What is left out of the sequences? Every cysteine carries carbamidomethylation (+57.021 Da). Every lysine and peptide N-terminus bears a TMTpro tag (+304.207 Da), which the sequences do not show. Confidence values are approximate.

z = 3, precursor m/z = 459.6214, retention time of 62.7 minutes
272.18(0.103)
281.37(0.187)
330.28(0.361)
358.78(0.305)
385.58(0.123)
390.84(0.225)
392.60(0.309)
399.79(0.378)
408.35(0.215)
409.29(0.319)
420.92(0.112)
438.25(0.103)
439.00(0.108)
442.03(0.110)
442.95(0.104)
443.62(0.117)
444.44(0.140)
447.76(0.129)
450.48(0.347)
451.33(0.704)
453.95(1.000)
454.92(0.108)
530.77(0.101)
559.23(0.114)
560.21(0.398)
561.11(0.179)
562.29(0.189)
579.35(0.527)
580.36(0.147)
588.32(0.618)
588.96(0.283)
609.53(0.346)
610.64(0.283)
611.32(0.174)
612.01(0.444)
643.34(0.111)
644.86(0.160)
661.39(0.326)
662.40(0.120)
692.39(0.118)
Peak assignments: 451.33 y1 | 579.35 y2 | 358.78 y3^2 | 409.29 y4^2 | 560.21 b3 | 661.39 b4 | 399.79 b5^2 | 562.29 y2-NH3 | 390.84 b5-H2O^2 | 453.95 parent-H2O^3 | 561.11 b3 iso1 | 580.36 y2 iso1 | 662.40 b4 iso1
Best match: AIATHQK [98%]
PTMs: only the fixed ones; Calculated mass: 1375.8433 Da; Explained intensity: 47%; Bonds covered: 4 of 6; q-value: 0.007; Taxon: Homo sapiens; Residues whose order the peaks leave open: A1-A3

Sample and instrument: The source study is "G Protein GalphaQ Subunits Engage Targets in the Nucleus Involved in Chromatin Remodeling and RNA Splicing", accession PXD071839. The sample material stems from Homo sapiens. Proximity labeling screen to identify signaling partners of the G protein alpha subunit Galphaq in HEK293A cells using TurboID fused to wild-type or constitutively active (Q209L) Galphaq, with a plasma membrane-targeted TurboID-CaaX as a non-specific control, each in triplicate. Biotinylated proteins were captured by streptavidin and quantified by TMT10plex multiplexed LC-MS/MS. Conditions of this sample: strain: HEK293A; material: cells; extract: streptavidin pulldown of biotinylated proteins; multiplexed conditions: Galphaq(Q209L)-TurboID, Galphaq(wild type)-TurboID, TurboID-CaaX control. The peptides result from digestion with trypsin. Recorded with CID fragmentation (instrument: Orbitrap Fusion). The fragment scans are low resolution (about ±0.5 m/z).